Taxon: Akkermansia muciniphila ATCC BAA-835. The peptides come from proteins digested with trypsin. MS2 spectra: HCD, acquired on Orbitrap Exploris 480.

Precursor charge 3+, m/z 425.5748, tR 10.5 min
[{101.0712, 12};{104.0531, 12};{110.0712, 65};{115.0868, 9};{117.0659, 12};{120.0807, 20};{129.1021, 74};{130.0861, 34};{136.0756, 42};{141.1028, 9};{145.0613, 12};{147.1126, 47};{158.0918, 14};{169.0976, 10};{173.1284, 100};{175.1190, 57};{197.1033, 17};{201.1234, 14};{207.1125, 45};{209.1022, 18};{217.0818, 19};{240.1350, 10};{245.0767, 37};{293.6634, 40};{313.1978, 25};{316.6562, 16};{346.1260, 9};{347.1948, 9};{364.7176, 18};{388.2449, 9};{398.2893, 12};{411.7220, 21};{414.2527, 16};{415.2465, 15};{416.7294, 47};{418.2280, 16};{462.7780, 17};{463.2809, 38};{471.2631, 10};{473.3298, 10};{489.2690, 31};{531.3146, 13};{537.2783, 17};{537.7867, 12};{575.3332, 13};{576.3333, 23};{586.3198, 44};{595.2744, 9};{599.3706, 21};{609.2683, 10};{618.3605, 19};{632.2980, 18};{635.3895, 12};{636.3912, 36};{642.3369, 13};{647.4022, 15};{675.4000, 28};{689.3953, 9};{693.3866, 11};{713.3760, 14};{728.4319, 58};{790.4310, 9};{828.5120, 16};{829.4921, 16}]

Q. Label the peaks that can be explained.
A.
y1: 147.1126
y3: 347.1948
y4: 418.2280
y5: 489.2690
y6: 586.3198
y6(2+): 293.6634
b6: 618.3605
b7: 689.3953
y1-H2O: 129.1021
y1-NH3: 130.0861
y5-H2O: 471.2631
imm. F: 120.0807

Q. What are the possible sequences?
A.
* VFKTAAAPAAAEK, 99%

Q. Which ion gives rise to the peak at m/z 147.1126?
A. m/z: 147.1126 | Ion: y1 | Description: the last residue (K), charge 1+

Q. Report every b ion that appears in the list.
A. b6 and b7.

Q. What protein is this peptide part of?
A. Uncharacterized protein (Amuc_0126, B2ULS6), residues 216 to 228.

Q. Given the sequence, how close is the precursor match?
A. Compared with the calculated m/z (425.5750), the error amounts to -0.4 ppm.